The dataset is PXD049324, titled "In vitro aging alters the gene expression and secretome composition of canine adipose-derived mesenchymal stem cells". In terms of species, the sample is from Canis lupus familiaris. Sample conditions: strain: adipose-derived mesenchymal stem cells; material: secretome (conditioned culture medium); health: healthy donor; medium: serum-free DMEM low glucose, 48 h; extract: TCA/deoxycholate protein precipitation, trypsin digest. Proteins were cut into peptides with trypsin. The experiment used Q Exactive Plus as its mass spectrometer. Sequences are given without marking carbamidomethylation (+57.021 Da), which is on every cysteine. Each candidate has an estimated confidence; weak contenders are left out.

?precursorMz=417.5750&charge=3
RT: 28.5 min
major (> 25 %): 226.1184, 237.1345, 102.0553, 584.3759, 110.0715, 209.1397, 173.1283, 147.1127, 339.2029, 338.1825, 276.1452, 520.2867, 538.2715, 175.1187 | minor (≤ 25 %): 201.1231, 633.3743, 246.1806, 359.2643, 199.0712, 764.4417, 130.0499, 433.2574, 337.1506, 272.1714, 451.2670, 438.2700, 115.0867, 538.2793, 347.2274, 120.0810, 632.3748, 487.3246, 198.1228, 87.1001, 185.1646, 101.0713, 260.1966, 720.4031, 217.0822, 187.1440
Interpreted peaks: 101.0713 immonium Q; 102.0553 immonium E; 110.0715 immonium H; 147.1127 y(1); 173.1283 int VT-CO; 198.1228 int PQ-CO; 199.0712 int SE-H2O; 201.1231 int VT; 209.1397 a(2); 217.0822 int SE; 226.1184 int PQ; 237.1345 b(2); 246.1806 y(2); 338.1825 b(3); 339.2029 int PQI; 359.2643 y(3); 433.2574 b(4)-H2O; 438.2700 int PQIV; 451.2670 b(4); 487.3246 y(4); 520.2867 b(5)-H2O; 584.3759 y(5)
Assignment: HVTLSEPQIVK
Certainty: high, 99%
Alternative assignments: none found
Modifications: none
Elemental formula: C56H95N15O17
Calculated mass: 1249.7030 Da
Error: +0.1 ppm
Residues whose order the peaks leave open: H1-V2, S5-E6